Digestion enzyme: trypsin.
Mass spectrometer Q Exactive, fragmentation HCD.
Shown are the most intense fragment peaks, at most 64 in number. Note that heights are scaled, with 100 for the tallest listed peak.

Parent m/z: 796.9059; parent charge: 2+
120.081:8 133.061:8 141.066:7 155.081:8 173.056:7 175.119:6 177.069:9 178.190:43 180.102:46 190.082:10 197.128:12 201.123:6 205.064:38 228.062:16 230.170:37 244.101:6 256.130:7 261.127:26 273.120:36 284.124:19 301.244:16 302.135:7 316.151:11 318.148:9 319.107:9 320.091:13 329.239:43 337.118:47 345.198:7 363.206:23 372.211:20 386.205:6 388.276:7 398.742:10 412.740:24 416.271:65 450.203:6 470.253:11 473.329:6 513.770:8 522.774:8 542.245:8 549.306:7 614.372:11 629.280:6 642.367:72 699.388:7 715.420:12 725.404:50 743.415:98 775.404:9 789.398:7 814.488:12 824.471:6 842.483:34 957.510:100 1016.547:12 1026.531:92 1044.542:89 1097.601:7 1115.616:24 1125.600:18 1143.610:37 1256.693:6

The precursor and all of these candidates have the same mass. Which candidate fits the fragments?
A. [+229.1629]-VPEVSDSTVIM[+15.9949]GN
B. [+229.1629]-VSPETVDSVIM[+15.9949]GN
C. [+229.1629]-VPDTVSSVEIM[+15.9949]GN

B
Matched b and y ions: 8 for A, 13 for B and 8 for C.

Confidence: 99%
Labelled peaks:
b7+ 957.510
b5+ 743.415
b8-H2O+ 1026.531
b8+ 1044.542
b4+ 642.367
b2+ 416.271
b5-H2O+ 725.404
y3+ 337.118
b1+ 329.239
internal-M[+15.9949]G 205.064
tag ion 230.170
b9+ 1143.610
y3-CH4SO+ 273.120
b6+ 842.483
internal-IM[+15.9949] 261.127
a9+ 1115.616
internal-VDS-H2O 284.124
b9-H2O+ 1125.600
a1+ 301.244
y3-NH3+ 320.091
a5+ 715.420
a8+ 1016.547
a6+ 814.488
internal-TVD 316.151
a4+ 614.372
y2+ 190.082
internal-M[+15.9949]G-CO 177.069
y3-H2O+ 319.107
internal-IM[+15.9949]G 318.148
y1+ 133.061
internal-PETVD 542.245
y2-NH3+ 173.056
a2+ 388.276
internal-VDS 302.135
y4+ 450.203
b6-H2O+ 824.471
internal-TV 201.123
b10+ 1256.693
internal-PETVDS 629.280
y4-CH4SO+ 386.205